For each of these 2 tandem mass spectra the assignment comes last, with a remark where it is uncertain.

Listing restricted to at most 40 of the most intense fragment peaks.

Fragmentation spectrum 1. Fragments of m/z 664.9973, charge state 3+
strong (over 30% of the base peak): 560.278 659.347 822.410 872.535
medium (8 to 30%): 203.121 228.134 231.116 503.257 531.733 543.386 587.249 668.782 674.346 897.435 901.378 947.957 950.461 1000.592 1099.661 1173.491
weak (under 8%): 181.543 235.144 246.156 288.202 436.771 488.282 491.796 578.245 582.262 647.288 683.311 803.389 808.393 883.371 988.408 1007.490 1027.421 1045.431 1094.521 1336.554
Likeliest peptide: VTQ(deam)DELKEVFEDAAEIR
Posterior probability: 60%
Fragment matches: 288.202 [y2], 488.282 [y4], 674.346 [y6], 803.389 [y7], 950.461 [y8]

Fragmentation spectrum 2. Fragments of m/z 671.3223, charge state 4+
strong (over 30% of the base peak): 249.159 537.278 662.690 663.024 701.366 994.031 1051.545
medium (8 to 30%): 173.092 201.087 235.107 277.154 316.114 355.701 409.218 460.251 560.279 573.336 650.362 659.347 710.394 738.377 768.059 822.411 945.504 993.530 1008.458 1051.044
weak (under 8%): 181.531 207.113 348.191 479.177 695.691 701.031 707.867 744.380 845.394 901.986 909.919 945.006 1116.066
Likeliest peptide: EK(cm)LQEEM(ox)LQREEAENTLQSFR
Posterior probability: 35%
Fragment matches: 409.218 [y3], 537.278 [y4], 650.362 [y5], 1008.458 [b16-NH3^2+]

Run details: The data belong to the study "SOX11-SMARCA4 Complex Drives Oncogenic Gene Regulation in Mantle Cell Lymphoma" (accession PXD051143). Origin (species): Homo sapiens. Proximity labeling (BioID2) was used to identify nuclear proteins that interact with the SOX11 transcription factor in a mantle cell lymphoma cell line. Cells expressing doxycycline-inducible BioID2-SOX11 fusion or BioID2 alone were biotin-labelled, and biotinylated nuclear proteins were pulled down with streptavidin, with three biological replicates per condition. Recorded for this sample: strain: JVM2; material: nuclear protein extract; genotype: BioID2 only (control); treatment: doxycycline 0.1 ug/mL and biotin 50 uM; time: 24 h; extract: streptavidin pull-down of biotinylated proteins. Protease for the digest: trypsin. The mass spectrometer used was Orbitrap Fusion Lumos, with HCD as the fragmentation method.